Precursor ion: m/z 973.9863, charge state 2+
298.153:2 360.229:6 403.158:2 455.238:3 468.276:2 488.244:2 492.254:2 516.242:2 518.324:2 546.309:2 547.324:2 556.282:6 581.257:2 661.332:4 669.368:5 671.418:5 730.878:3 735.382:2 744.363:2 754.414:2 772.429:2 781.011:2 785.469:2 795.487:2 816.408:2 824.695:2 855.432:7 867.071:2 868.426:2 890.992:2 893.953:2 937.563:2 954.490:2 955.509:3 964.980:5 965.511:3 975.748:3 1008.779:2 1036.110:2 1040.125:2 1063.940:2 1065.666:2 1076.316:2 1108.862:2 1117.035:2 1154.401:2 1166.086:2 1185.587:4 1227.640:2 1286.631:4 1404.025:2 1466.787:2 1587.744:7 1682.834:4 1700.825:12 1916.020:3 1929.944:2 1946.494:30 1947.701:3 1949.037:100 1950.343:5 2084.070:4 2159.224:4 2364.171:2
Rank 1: VFLWDTGSSVGEITGHNK, confident, 99%
Molecular formula: C87H131N23O28
Explained intensity: 25%
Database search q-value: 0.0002
Source protein: WD repeat-containing protein 1 (Wdr1, O88342)
Protein positions: 130-147
Identified fragments: y4 455.238; y5 556.282; y6 669.368; y8 855.432; y9 954.490; y12 1185.587; y13 1286.631; y15 1587.744; y16 1700.825; b3 360.229; b4 546.309; b5 661.332; y16-H2O 1682.834; b6-H2O 744.363; parent-H2O++ 964.980; internal WDT 403.158; internal LWDT 516.242

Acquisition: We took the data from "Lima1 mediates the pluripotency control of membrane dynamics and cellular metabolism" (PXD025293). Sample organism: Mus musculus. The study examines the role of Lima1 in mouse embryos and pluripotent stem cells, including its control by the naive pluripotency circuit and its function in membrane blebbing and mitochondrial energetics. This proteomics dataset identifies potential Lima1 interactors by proximity-dependent biotinylation followed by enrichment of biotinylated peptides. Sample details: treatment: proximity-dependent biotinylation of Lima1 interactors; extract: anti-biotin antibody enrichment of biotinylated peptides. The enzyme used for digestion was trypsin. The measurements were made on timsTOF Pro. Processing: isotope clusters collapsed and converted to charge 1; other peaks left as measured.